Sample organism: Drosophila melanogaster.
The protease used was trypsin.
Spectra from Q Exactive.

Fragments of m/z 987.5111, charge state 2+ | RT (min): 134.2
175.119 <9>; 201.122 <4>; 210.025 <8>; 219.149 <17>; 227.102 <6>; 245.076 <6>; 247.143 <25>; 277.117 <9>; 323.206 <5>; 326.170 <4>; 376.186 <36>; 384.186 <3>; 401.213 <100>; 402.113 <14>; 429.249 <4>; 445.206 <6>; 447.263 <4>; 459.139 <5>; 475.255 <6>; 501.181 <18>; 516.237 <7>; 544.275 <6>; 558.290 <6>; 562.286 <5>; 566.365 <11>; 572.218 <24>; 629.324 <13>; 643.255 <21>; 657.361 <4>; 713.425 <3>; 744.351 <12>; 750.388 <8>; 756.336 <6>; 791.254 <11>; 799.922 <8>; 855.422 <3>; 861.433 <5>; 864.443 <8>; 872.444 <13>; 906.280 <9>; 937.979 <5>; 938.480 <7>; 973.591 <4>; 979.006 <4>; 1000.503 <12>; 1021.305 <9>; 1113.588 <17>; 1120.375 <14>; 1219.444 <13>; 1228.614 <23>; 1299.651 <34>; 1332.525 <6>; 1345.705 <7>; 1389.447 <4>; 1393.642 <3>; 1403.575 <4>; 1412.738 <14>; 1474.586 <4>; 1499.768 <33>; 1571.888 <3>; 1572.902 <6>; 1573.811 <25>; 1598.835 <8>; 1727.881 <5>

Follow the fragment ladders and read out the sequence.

The precursor appears at m/z 987.5111 with charge 2+; its neutral mass is 1973.008 Da.

The y ladder begins at 19.018 (water plus a proton) and is read from the C-terminus:
y1 175.119: +156.101 = R
y3 401.213: +226.094 = tentatively E + P, order unknown
y4 516.237: +115.024 = D
y5 629.324: +113.087 = L/I
y6 744.351: +115.027 = D
y7 872.444: +128.093 = K
y8 1000.503: +128.059 = Q
y9 1113.588: +113.085 = L/I
y10 1228.614: +115.026 = D
y11 1299.651: +71.037 = A
y12 1412.738: +113.087 = L/I
y13 1499.768: +87.030 = S
y14 1598.835: +99.067 = V
y15 1727.881: +129.046 = E
Last y ion to whole peptide (MH+): 246.13 = tentatively F + V, order unknown

Here is the b series, read from the N-terminus and starting from a proton (1.007):
b2 247.143: +246.136 = tentatively F + V, order unknown
b3 376.186: +129.043 = E
b4 475.255: +99.069 = V
b5 562.286: +87.031 = S
b? 861.433: +299.147 = tentatively L/I + W, order unknown
b? 1345.705: +484.272 = a stretch that the mass alone does not identify
b? 1573.811: +228.106 = tentatively D + L/I, or E + V, or M + P, order unknown
The gap from the last b ion to the whole peptide (MH+, less water) is 382.19, which corresponds to a stretch that the mass alone does not identify

Reading, N- to C-terminus: <246.136>EVSLADLQKDLD<226.094>R (unresolved stretches are given as masses). L = Leu or Ile.

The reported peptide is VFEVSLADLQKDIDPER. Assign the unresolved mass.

246.136 = VF (calculated 246.137)
226.094 = PE (calculated 226.095)
Whole peptide: calculated 1973.011 Da, measured 1973.008.

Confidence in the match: very high
Identified fragments:
175.12 y1
201.12 internal-SL
219.15 a2
227.10 internal-PE
247.14 b2
277.12 internal-FE
326.17 internal-IDP
376.19 b3
384.19 y3-NH3
401.21 y3
447.26 a4
475.26 b4
516.24 y4
544.28 b5-H2O
562.29 b5
629.32 y5
657.36 b6-H2O
744.35 y6
750.39 y13++
799.92 y14++
855.42 y7-NH3
861.43 b8
864.44 y15++
872.44 y7
937.98 y16++
938.48 y16++ iso1
979.01 precursor-NH3++
1000.50 y8
1113.59 y9
1228.61 y10
1299.65 y11
1345.71 b12
1412.74 y12
1499.77 y13
1573.81 b14
1598.84 y14
1727.88 y15